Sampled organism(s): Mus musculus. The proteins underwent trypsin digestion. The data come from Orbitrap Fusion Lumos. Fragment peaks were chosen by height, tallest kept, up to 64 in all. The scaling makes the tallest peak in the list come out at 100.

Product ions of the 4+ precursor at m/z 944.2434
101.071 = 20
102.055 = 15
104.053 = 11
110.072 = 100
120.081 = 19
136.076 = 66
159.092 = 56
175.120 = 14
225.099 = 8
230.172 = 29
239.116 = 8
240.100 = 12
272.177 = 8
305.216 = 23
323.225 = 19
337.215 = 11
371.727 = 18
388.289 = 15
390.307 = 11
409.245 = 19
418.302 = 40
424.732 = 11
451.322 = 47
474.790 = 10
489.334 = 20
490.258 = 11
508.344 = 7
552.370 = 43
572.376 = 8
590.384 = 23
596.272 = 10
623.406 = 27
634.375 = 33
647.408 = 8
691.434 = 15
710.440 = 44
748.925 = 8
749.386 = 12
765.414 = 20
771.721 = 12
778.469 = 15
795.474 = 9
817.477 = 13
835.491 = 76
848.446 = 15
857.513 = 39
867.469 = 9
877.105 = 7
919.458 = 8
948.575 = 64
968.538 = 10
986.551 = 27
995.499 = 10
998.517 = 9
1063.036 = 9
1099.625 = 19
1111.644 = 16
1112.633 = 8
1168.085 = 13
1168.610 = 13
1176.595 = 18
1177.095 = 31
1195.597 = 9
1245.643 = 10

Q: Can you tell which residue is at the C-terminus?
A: Residue: lysine (K).

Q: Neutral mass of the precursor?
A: In daltons, 3772.944, from (m/z − 1.00728) × 4.

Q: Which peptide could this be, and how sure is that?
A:
1) [TMTpro]-IATTSGLYGTNLMEHTEIDHWLEFSATK[TMTpro] 99%

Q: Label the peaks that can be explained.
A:
110.072 → imm H
835.491 → b6
136.076 → imm Y
948.575 → b7
159.092 → imm W
451.322 → y1
710.440 → y4
552.370 → y2
418.302 → b1
857.513 → y5
1177.095 → b19 2+ M+1
623.406 → y3
986.551 → y6
305.216 → intact tag
590.384 → b3
489.334 → b2
120.081 → imm F
1099.625 → y7
1176.595 → b19 2+
1111.644 → b8
102.055 → imm E
691.434 → b4
778.469 → b5
1168.085 → b19-NH3 2+
817.477 → b6-H2O
390.307 → a1
104.053 → imm M
968.538 → y6-H2O
239.116 → int(HT)
572.376 → b3-H2O

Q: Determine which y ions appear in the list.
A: y1, y2, y3, y4, y5, y6 and y7.

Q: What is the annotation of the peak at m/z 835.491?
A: The ion at m/z 835.491 is b6, corresponding to the first 6 residues (IATTSG), charge 1+.

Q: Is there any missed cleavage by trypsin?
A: Missed cleavages: none.